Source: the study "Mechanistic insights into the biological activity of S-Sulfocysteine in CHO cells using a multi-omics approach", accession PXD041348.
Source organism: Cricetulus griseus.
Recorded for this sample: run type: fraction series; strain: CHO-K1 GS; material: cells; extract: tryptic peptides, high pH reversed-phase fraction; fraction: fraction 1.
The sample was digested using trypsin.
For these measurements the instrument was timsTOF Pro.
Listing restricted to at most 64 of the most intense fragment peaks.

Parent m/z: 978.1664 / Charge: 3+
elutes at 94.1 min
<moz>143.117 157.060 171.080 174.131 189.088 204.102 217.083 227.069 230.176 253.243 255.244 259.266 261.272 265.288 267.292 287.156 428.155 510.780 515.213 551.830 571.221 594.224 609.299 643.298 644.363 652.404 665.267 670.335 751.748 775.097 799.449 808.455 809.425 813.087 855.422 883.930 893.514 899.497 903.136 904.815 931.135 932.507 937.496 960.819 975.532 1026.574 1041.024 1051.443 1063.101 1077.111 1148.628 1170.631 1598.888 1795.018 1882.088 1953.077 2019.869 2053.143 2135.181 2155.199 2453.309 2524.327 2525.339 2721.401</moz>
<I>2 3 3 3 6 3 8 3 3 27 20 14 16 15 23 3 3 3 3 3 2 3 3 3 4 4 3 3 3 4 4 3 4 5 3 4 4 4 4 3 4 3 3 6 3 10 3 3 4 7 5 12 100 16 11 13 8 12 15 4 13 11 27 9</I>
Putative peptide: (+304.21)-VGDSTATTEK(+304.21)PVSAVTDANASESS
Estimated confidence: very likely
Runners-up: none close
Elemental formula: C109[13C]14H204N28[15N]4O49; Intensity explained: 42%; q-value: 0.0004; Precursor neutral mass: 2931.477 Da; Residues the ladder does not order: V1-K10, P11-V12, A18-N19, S21-S24
Fragment ions: {"665.267": "y7+", "1051.443": "y11+", "1598.888": "b10+", "1795.018": "b12+", "1953.077": "b14+", "1026.574": "b15++", "1077.111": "b16++", "2453.309": "b19+", "2524.327": "b20+", "1041.024": "y18-NH3++", "932.507": "b13-H2O++", "2135.181": "b16-H2O+", "2525.339": "b20+ isotope"}